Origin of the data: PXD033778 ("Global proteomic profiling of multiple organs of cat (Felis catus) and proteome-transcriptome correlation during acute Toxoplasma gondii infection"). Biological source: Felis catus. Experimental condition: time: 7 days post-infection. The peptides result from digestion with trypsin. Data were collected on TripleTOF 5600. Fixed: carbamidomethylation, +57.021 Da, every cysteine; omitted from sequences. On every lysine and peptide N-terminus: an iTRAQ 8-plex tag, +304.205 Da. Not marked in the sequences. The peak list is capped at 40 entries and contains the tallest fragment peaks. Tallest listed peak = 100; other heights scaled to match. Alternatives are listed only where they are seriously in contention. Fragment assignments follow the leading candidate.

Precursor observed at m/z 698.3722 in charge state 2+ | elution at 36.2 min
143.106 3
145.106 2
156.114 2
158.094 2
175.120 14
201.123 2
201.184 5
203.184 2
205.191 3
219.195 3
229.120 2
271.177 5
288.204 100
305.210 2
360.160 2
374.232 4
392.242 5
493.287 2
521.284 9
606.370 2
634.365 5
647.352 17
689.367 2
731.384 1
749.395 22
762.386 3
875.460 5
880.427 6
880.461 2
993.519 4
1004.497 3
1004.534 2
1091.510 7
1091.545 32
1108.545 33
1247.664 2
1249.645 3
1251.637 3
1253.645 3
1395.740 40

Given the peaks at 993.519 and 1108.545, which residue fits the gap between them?
Between the peaks lies a gap of 115.026, matching aspartate (D), for which the residue mass is 115.027.

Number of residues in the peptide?
9 amino acid residues.

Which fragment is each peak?
y1-NH3 at 158.094 | y1 at 175.120 | y2-NH3 at 271.177 | y2 at 288.204 | tag ion at 305.210 | internal LDM at 360.160 | b1 at 392.242 | a2 at 493.287 | b2 at 521.284 | a3 at 606.370 | b3 at 634.365 | y5 at 647.352 | parent-H2O 2+ at 689.367 | b4-H2O at 731.384 | b4 at 749.395 | y6 at 762.386 | y7 at 875.460 | b5 at 880.427 | b6 at 993.519 | y8 at 1004.497 | b7 at 1108.545 | parent at 1395.740

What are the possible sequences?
{"SELDMLDIR": "almost certain, 99%"}